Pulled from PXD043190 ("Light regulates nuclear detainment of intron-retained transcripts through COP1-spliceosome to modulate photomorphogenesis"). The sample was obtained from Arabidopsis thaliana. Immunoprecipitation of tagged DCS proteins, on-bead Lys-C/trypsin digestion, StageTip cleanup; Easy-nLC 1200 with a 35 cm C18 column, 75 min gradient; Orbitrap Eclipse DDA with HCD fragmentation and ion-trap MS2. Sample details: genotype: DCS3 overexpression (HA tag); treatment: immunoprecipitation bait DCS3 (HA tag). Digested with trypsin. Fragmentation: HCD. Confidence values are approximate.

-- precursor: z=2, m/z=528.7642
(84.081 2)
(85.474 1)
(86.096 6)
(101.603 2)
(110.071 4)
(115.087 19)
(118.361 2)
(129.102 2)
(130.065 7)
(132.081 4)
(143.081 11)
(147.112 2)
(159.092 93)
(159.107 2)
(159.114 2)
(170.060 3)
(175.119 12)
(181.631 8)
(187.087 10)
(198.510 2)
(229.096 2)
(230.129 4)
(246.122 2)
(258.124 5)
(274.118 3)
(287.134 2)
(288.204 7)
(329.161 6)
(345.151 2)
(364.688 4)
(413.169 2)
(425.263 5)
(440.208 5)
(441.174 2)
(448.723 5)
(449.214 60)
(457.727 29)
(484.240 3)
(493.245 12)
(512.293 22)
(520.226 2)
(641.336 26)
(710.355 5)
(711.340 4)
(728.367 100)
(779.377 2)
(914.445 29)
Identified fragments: 175.119 y1; 288.204 y2; 425.263 y3; 512.293 y4; 641.336 y5; 728.367 y6; 364.688 y6^2; 914.445 y7; 457.727 y7^2; 493.245 y8^2; 143.081 b2; 329.161 b3; 710.355 y6-H2O; 711.340 y6-NH3; 448.723 y7-H2O^2; 449.214 y7-NH3^2; 484.240 y8-H2O^2; 115.087 a2; 230.129 internal AW-CO; 246.122 internal WS-CO; 258.124 internal AW; 274.118 internal WS; 441.174 internal SESH; 86.096 imm(L/I); 110.071 imm(H); 159.092 imm(W)
ID: AAWSESHIR, 0.99
Calculated monoisotopic mass: 1055.5148 Da
Mass error: -0.9 ppm
Share of listed intensity explained: 88%
Backbone bonds with an ion: 8 of 8
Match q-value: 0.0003
Residues the ladder does not order: none